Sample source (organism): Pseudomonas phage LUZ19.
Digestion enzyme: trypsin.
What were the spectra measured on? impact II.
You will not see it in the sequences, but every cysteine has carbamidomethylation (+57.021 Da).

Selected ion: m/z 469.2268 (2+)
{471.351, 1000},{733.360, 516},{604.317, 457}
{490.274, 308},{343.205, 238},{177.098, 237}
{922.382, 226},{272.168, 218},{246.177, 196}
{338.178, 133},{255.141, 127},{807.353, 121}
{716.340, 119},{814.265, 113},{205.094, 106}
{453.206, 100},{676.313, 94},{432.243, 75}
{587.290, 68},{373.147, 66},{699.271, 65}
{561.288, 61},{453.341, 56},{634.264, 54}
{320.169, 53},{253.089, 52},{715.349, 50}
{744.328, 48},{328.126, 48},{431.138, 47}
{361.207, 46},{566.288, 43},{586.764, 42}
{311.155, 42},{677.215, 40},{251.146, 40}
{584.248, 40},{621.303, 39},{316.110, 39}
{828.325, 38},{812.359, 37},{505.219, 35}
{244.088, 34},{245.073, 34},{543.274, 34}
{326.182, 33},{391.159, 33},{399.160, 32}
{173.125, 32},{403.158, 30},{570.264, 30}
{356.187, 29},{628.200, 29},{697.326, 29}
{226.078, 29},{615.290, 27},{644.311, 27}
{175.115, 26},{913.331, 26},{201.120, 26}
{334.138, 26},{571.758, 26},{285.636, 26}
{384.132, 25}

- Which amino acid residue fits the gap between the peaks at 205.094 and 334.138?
  Measured gap 129.044 versus residue mass 129.043: a match to glutamate (E).

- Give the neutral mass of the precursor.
  936.439 Da, i.e. (m/z − 1.00728) × 2.

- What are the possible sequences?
  GFENFAPR - secure

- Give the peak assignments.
  733.360 is y(6) | 604.317 is y(5) | 490.274 is y(4) | 343.205 is y(3) | 177.098 is a(2) | 272.168 is y(2) | 255.141 is y(2)-NH3 | 716.340 is y(6)-NH3 | 205.094 is b(2) | 587.290 is y(5)-NH3 | 373.147 is internal FEN-H2O | 715.349 is y(6)-H2O | 326.182 is y(3)-NH3 | 391.159 is internal FEN | 175.115 is y(1) | 334.138 is b(3)